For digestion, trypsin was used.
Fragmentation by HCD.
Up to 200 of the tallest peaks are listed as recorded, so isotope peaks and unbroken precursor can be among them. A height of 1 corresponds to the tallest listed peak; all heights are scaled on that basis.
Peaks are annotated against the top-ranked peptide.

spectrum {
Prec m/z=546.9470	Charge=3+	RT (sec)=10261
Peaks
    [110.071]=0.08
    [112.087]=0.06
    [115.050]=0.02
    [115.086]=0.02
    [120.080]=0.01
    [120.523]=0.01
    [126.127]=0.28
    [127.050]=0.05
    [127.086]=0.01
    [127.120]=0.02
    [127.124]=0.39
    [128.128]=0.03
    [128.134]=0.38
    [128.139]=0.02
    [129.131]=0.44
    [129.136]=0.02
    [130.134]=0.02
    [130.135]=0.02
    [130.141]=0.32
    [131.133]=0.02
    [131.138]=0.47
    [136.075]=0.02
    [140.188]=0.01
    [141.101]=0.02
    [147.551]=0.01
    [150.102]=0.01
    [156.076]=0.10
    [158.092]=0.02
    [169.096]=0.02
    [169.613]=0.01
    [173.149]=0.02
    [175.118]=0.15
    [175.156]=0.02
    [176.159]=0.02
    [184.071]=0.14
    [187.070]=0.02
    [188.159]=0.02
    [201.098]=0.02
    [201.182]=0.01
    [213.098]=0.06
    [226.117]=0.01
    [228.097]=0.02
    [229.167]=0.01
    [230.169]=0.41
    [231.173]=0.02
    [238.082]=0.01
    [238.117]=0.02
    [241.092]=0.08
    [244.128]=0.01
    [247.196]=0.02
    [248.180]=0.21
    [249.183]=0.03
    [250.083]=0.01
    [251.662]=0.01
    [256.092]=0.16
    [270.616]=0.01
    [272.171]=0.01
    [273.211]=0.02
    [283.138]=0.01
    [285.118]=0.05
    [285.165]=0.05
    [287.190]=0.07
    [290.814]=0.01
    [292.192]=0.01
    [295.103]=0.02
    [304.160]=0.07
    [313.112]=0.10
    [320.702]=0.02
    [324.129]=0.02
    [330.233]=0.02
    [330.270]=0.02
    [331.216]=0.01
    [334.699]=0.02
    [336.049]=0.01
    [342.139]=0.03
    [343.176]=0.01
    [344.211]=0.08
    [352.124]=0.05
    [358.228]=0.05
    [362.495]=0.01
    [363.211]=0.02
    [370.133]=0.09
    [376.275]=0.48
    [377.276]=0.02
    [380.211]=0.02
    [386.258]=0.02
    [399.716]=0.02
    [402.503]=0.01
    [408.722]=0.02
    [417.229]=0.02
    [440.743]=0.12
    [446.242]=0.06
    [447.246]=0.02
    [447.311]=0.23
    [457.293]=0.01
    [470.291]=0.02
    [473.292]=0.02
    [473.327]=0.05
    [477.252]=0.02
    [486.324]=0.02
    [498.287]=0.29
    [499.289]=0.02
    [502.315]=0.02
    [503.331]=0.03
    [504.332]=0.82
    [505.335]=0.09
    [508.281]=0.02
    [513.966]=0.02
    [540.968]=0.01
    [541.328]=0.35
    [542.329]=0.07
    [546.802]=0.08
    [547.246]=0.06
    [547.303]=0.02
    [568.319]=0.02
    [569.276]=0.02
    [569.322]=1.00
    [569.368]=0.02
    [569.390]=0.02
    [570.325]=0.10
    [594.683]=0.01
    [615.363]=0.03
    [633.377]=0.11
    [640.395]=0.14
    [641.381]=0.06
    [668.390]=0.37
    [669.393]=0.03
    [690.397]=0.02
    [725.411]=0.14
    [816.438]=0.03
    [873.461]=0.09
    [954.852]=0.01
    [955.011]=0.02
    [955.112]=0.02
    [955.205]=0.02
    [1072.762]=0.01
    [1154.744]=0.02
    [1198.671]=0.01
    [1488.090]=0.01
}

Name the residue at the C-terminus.
K (lysine).

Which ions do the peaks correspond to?
376.28 (y1 +K[TMT6plex]), 447.31 (y2 +A), 504.33 (y3 +G), 633.38 (y4 +E), 690.40 (y5 +G), 287.19 (b1 +[TMT6plex]-G), 344.21 (b2 +G), 498.29 (b4 +PG), 569.32 (b5 +A), 668.39 (b6 +V), 725.41 (b7 +G), 486.32 (y3-H2O), 615.36 (y4-H2O), 380.21 (y6-H3PO4(2+)), 816.44 (y7-H3PO4), 408.72 (y7-H3PO4(2+)), 873.46 (y8-H3PO4), 470.29 (a4), 541.33 (a5), 640.40 (a6), 115.05 (internal GG), 187.07 (internal GE), 226.12 (internal PGA), 283.14 (internal GPGA), 230.17 (tag ion), 126.13 (reporter), 127.12 (reporter), 127.12 (reporter), 128.13 (reporter), 128.13 (reporter), 128.14 (reporter), 129.13 (reporter), 129.14 (reporter), 130.13 (reporter), 130.14 (reporter), 130.14 (reporter), 131.13 (reporter), 131.14 (reporter), 231.17 (tag ion+i), 377.28 (y1+i), 499.29 (b4+i), 505.34 (y3+i), 542.33 (a5+i), 570.33 (b5+i), 669.39 (b6+i)

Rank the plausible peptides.
[TMT6plex]-GGPGAVGGS[Phospho]GEGAK[TMT6plex]
Est. probability: 99%
Also possible: none found

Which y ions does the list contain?
y1, y2, y3, y4 and y5.